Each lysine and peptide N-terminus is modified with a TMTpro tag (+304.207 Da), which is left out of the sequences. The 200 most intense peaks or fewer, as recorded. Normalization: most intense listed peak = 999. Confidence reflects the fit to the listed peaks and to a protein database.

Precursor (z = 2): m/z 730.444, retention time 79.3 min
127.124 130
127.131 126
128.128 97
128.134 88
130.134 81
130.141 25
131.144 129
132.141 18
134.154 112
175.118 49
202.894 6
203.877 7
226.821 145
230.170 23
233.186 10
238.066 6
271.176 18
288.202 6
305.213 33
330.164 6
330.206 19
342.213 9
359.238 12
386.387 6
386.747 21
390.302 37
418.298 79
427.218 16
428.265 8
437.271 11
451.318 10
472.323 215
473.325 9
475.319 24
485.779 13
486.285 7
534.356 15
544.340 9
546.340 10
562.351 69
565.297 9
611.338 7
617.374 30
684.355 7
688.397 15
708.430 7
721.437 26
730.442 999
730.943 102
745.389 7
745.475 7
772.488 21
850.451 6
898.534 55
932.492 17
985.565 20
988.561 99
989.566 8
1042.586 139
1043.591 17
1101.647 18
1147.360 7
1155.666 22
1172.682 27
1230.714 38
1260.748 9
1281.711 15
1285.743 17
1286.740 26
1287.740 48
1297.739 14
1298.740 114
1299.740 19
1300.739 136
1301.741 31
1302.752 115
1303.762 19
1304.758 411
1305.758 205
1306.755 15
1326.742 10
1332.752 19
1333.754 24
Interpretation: IGSPITDLALR 99%
Intensity explained: 63% | Bonds covered: 8 of 10 | Residues the ladder does not order: P4-I5, T6-D7
What each peak is: tag reporter 127.124 | tag reporter 127.131 | tag reporter 128.128 | tag reporter 128.134 | tag reporter 130.134 | tag reporter 130.141 | tag reporter 131.144 | tag reporter 132.141 | tag reporter 134.154 | y1 175.118 | y2-NH3 271.176 | y2 288.202 | intact tag 305.213 | internal-ITD 330.164 | y3-NH3 342.213 | y3 359.238 | a1 390.302 | b1 418.298 | internal-PITD 427.218 | y4 472.323 | y4 iso1 473.325 | b2 475.319 | a3 534.356 | b3-H2O 544.340 | b3 562.351 | internal-PITDLA 611.338 | y6 688.397 | p-H2O++ 721.437 | p++ 730.442 | p++ iso1 730.943 | b5 772.488 | y8 898.534 | y9 985.565 | b7 988.561 | b7 iso1 989.566 | y10 1042.586 | y10 iso1 1043.591 | b8 1101.647 | b9 1172.682

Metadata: The protease here was trypsin. Acquired on Orbitrap Fusion Lumos.